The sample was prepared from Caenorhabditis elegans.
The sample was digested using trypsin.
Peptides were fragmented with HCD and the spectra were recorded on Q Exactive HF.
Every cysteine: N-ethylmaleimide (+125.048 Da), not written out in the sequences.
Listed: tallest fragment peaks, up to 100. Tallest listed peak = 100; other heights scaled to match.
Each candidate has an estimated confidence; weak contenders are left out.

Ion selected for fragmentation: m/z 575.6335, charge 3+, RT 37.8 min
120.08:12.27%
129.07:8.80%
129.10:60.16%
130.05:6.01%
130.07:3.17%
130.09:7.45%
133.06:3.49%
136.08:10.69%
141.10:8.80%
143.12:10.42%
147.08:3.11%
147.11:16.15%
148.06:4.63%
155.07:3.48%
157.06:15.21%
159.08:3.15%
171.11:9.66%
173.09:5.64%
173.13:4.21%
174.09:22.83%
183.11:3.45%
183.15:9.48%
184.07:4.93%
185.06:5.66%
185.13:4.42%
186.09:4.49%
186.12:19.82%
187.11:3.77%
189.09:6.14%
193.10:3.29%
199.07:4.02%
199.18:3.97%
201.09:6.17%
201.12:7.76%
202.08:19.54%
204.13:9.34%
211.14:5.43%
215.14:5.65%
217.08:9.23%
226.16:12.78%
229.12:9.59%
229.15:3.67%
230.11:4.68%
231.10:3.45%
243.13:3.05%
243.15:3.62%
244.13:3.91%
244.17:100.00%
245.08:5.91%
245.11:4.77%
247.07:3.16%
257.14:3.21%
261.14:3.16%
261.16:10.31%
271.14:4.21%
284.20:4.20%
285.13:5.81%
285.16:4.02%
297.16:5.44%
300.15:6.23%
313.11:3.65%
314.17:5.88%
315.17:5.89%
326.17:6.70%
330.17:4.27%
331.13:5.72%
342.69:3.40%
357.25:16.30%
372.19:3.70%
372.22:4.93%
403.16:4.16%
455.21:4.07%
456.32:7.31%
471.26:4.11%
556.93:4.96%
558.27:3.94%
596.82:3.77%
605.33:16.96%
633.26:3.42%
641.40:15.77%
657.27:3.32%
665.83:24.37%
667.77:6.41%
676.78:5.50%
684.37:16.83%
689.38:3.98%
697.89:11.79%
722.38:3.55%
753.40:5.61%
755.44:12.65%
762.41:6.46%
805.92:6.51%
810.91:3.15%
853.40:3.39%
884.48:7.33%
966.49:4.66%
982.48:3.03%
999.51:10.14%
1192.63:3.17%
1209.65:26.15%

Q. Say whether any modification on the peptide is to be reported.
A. No.

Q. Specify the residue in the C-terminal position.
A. Residue: lysine (K).

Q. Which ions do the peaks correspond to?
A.
- 147.11: y1 +K
- 244.17: y2 +P
- 357.25: y3 +L
- 456.32: y4 +V
- 641.40: y6 +GQ
- 755.44: y7 +N
- 884.48: y8 +E
- 999.51: y9 +D
- 1209.65: y11 +PI
- 605.33: y11²⁺
- 697.89: y13²⁺ +GK
- 762.41: y14²⁺ +E
- 805.92: y15²⁺ +S
- 202.08: b2 +NS
- 331.13: b3 +E
- 129.10: y1-H2O
- 130.09: y1-NH3
- 226.16: y2-H2O
- 982.48: y9-NH3
- 1192.63: y11-NH3
- 596.82: y11-NH3²⁺
- 689.38: y13-NH3²⁺
- 753.40: y14-H2O²⁺
- 184.07: b2-H2O
- 185.06: b2-NH3
- 313.11: b3-H2O
- 174.09: a2
- 285.16: int GQV
- 297.16: int EGK-H2O
- 315.17: int EGK
- 326.17: int PID
- 455.21: int PIDE

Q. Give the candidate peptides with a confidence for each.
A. NSEGKPIDENGQVLPK (confident, 99%)

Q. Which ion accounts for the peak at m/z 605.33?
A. That's y11²⁺ at m/z 605.33, in other words the last 11 residues (PIDENGQVLPK), charge 2+.

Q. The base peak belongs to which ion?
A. For m/z 244.17, the assignment is y2: the last 2 residues (PK), charge 1+.

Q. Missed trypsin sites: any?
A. The peptide contains none.

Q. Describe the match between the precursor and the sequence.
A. Calc. m/z 575.6320, error +2.7 ppm.